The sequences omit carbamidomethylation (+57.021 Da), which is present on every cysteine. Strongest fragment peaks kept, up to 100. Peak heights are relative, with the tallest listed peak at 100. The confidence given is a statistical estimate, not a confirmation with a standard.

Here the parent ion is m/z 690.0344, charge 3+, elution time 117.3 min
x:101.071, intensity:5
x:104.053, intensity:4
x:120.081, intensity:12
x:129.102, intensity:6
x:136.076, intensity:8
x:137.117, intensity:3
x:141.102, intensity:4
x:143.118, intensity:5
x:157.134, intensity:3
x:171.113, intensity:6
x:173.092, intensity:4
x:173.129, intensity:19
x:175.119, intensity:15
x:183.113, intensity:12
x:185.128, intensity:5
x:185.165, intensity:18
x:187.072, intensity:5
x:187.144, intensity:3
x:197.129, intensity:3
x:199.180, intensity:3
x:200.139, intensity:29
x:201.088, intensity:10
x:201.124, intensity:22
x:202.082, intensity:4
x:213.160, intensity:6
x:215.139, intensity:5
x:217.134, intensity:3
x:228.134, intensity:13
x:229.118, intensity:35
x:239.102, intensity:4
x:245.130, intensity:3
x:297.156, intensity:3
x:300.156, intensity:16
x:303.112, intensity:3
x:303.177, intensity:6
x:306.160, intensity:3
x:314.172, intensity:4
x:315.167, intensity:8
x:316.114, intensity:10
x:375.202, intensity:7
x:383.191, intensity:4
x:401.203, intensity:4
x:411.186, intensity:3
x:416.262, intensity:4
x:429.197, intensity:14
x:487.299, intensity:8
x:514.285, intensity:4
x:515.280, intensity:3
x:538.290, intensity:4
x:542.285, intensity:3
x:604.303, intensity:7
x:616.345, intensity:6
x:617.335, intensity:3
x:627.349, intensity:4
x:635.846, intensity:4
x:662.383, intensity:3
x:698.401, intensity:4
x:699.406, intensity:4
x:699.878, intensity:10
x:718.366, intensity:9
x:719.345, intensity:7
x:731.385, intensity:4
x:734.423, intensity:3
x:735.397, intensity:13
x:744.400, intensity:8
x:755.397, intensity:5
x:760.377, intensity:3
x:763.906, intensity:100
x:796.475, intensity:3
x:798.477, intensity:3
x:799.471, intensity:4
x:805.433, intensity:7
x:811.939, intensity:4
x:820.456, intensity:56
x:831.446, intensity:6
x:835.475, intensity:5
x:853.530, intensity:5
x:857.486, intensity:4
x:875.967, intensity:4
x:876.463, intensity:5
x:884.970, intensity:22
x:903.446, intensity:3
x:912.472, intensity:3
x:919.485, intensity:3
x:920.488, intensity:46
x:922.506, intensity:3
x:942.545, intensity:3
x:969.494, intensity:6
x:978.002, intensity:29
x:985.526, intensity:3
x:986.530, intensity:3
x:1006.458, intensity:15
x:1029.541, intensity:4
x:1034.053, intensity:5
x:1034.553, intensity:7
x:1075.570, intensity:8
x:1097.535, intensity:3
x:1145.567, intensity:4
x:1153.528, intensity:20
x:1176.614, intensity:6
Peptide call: LDAELGAQQRELQEALGAR
Probability: 99%
From protein: Synemin (SYNM, O15061) | Stretches of unproven order: Q9-R10, G17-A18
Peak annotations:
175.119 y1
303.177 y3
416.262 y4
487.299 y5
616.345 y6
744.400 y7
857.486 y8
986.530 y9
635.846 y11²⁺
699.878 y12²⁺
735.397 y13²⁺
763.906 y14²⁺
820.456 y15²⁺
884.970 y16²⁺
920.488 y17²⁺
978.002 y18²⁺
229.118 b2
300.156 b3
429.197 b4
542.285 b5
969.494 y9-NH3
755.397 y14-NH3²⁺
811.939 y15-NH3²⁺
875.967 y16-H2O²⁺
876.463 y16-NH3²⁺
411.186 b4-H2O
718.366 b13-NH3²⁺
201.124 a2
401.203 a4
514.285 a5
143.118 int LG-CO
157.134 int AL-CO
171.113 int LG
173.092 int AE-CO
185.128 int AL
187.072 int DA
201.088 int AE
314.172 int AEL
316.114 int DAE
101.071 imm. Q

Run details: The sample analysed here came from Homo sapiens. Conditions of this sample: material: prostate tissue, FFPE radical prostatectomy; extract: whole cell protein extract, FASP digest; method: super-SILAC spike-in, SAX fractionation, Q Exactive. Digested with trypsin. The data were collected using HCD fragmentation.